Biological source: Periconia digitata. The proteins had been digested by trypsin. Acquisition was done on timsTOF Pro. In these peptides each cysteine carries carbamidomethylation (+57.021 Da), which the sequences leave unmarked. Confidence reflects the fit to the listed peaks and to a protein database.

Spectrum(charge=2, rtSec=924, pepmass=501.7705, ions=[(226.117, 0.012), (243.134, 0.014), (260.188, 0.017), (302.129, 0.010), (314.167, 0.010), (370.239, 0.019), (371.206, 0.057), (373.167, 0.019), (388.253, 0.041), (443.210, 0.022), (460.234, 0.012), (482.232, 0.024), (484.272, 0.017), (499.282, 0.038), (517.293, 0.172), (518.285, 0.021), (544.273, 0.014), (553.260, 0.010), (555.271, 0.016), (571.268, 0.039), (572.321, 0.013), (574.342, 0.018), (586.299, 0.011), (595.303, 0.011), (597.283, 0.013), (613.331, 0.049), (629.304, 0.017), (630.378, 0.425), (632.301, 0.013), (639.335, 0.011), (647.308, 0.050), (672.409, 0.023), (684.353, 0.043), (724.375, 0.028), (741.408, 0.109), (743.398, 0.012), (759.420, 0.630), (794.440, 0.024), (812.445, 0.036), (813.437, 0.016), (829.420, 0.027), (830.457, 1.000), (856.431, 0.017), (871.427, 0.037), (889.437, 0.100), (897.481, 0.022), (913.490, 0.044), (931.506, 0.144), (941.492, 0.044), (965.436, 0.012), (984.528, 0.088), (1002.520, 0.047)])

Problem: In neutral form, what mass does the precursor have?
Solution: Mass (neutral) 1001.526 Da, computed as (m/z − 1.00728) × 2.

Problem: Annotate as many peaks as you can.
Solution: [(830.457, "y7"), (759.420, "y6"), (630.378, "y5"), (517.293, "y4"), (931.506, "y8"), (741.408, "y6-18"), (371.206, "y6-18^2"), (913.490, "y8-18"), (388.253, "y3"), (499.282, "y4-18"), (812.445, "y7-18"), (443.210, "internal AELE"), (373.167, "b4"), (484.272, "internal LEQL"), (856.431, "b8"), (813.437, "y7-17"), (243.134, "internal EL"), (597.283, "b6-18"), (226.117, "b3-18"), (314.167, "internal AEL")]

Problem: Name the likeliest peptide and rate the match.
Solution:
- ATAELEQLK [high, 99%]

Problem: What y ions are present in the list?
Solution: y3, y4, y5, y6, y7 and y8.

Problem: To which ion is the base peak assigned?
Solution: The peak at m/z 830.457 comes from y7, that is, the last 7 residues (AELEQLK), charge 1+.

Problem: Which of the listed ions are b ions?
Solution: b4 and b8.